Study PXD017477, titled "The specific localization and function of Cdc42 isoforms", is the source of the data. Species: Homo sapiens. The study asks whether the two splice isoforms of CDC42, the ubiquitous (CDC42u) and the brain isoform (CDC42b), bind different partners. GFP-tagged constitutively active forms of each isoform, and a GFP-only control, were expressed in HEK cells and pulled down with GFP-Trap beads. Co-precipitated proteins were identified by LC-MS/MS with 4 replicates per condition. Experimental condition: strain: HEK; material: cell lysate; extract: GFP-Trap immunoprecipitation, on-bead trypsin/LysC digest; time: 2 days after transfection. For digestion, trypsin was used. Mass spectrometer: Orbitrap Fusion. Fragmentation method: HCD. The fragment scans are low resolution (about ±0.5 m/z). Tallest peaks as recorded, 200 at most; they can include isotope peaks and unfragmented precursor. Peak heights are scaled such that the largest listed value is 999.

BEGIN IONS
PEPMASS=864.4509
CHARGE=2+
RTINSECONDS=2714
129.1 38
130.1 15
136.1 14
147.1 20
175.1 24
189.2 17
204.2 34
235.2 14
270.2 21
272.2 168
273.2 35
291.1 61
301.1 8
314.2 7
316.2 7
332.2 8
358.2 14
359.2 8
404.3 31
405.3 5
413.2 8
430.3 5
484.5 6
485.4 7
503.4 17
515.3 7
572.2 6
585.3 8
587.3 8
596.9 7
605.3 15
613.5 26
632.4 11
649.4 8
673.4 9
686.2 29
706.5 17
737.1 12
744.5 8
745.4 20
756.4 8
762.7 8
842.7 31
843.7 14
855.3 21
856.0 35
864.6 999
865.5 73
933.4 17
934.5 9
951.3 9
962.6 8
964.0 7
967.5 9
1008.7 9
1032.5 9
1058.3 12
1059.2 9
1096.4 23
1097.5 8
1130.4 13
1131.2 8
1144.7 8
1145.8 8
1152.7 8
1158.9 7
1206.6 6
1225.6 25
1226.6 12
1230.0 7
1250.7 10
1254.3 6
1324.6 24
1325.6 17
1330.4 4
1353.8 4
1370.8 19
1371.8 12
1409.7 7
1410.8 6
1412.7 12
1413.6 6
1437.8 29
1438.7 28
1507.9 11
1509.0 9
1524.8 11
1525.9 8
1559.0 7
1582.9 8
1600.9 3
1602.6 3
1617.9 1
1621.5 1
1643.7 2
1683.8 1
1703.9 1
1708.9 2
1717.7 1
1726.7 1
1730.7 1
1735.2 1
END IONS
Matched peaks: 147.1 y1, 204.2 y2, 291.1 y3, 404.3 y4, 503.4 y5, 632.4 y6, 1145.8 y10, 1370.8 y12, 686.2 y12^2+, 129.1 b2, 358.2 b4, 967.5 b9, 1096.4 b10, 1225.6 b11, 613.5 b11^2+, 1324.6 b12, 1437.8 b13, 1524.8 b14, 744.5 y7-NH3, 1582.9 y14-NH3, 1507.9 b14-NH3, 1409.7 a13, 855.3 precursor-H2O^2+, 405.3 y4 M+1, 1097.5 b10 M+1, 1226.6 b11 M+1, 1325.6 b12 M+1, 1371.8 y12 M+1, 1438.7 b13 M+1, 1509.0 b14-NH3 M+1, 1525.9 b14 M+1
Suggested sequence: AGQTPQERVEEVLSGK (prob. 99%)
Modifications: none
Monoisotopic mass: 1726.8850 Da
Explained intensity: 24%
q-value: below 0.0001
Protein: Fatty acyl-CoA reductase 1 (FAR1, Q8WVX9)
Protein positions: 48-63
Precursor neutral mass: 1726.887 Da
Order taken from the database: A1-G2, Q3-T4, P5-Q6, E7-V9